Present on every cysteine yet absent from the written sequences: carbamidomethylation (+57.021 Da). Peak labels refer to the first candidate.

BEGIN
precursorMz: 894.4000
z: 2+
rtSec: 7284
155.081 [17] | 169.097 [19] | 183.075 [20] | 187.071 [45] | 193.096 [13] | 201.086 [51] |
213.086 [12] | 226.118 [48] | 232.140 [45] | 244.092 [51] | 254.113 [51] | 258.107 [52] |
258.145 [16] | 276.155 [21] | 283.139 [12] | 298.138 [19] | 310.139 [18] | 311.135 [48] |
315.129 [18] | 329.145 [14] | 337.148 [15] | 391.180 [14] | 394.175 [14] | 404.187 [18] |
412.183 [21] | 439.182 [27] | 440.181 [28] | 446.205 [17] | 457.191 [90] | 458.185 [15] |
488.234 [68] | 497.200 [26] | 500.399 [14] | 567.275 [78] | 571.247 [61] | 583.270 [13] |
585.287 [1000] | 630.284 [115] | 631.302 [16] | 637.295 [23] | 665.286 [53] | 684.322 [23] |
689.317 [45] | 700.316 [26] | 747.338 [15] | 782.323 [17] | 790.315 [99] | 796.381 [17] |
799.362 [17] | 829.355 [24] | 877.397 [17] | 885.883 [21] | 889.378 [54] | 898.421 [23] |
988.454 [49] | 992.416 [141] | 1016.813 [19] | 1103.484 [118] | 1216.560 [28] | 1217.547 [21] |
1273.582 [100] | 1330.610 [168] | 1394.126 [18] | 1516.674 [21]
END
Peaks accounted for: 585.29 is y5, 1330.61 is y12, 992.42 is y8, 1273.58 is y11, 567.28 is y5-H2O, 488.23 is y4, 665.29 is b8-H2O, 258.11 is internal AGE, 201.09 is b2, 254.11 is b3-H2O, 244.09 is internal GEG, 311.14 is b4-H2O, 226.12 is internal GPA, 187.07 is internal GE, 440.18 is b5-H2O, 439.18 is internal EDPP, 497.20 is b6-H2O, 700.32 is y6, 829.36 is y7, 637.30 is y11++, 1516.67 is y14, 885.88 is parent-NH3++, 276.16 is y2, 183.08 is b2-H2O, 169.10 is internal PA, 315.13 is internal AGEG, 310.14 is internal DPP, 155.08 is internal GP, 796.38 is b9, 258.15 is y2-H2O, 458.19 is b5, 391.18 is y3, 329.15 is b4, 213.09 is internal DP
Leading candidate: EAAGEGPALYEDPPDQ[+0.9840]K (near certain)
Formula: C77H114N18O31; Error: -2.4 ppm; Matched intensity: 69%; From protein: DNA repair nuclease/redox regulator APEX1 (APEX1, P27695); Position in protein: 36-52; Protein's organism: Homo sapiens; Neutral mass: 1786.785 Da; Order not shown by the fragments: E1-A2, P7-L9, Q16-K17

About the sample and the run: Source organism: Homo sapiens. The sample: strain: U2OS; material: whole cell lysate; method: SILAC (light vs heavy arginine), Q Exactive Top10 DDA. The enzyme used for digestion was trypsin. These are HCD spectra.